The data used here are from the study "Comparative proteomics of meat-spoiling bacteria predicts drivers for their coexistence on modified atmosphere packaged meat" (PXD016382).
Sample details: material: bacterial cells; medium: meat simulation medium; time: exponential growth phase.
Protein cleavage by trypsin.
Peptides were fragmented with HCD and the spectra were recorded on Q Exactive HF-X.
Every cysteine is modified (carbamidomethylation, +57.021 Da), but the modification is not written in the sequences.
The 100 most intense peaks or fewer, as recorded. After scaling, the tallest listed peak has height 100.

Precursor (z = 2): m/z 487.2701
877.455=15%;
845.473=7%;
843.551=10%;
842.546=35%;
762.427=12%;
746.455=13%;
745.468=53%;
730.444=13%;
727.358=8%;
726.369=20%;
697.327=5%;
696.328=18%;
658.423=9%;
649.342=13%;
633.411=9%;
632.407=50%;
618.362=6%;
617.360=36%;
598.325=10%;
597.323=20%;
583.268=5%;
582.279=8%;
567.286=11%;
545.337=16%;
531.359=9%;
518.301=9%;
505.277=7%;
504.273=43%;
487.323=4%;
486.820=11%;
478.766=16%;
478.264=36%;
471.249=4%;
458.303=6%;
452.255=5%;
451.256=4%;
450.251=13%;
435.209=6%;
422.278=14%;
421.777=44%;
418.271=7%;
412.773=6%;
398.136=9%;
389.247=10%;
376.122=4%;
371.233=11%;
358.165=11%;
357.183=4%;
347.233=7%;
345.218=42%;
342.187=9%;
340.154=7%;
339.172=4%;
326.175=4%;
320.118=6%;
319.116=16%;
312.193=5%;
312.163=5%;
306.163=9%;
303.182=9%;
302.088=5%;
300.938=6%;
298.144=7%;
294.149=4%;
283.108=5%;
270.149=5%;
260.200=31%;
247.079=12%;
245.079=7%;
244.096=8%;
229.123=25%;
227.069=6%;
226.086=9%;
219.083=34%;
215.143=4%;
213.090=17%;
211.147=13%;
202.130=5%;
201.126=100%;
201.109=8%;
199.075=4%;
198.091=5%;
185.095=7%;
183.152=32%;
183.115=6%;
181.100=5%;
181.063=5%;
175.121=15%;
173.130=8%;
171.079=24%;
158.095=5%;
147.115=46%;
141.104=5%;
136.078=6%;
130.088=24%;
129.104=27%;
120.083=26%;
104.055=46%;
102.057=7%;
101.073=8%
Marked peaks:
101.073	a1
102.057	imm(E)
129.104	y1-18
130.088	y1-17
147.115	y1
226.086	b2-18
227.069	b2-17
244.096	b2
260.200	y2
339.172	b3-18
340.154	b3-17
357.183	b3
358.165	LDE internal
371.233	y3-18
389.247	y3
452.255	b4-18
471.249	LLDE internal
478.264	prec-18^2
478.766	prec-18^2 13C
504.273	y4
505.277	y4 13C
567.286	b5-18
617.360	y5
618.362	y5 13C
696.328	b6-18
697.327	b6-18 13C
730.444	y6
845.473	y7
Hits:
1. QDLLDEIK | 0.99
Mods: none
Formula: C42H72N10O16
Theoretical neutral mass: 972.5128 Da
Error: +13.2 ppm
Matched intensity: 29%
Observed mass: 972.526 Da
Stretches of unproven order: none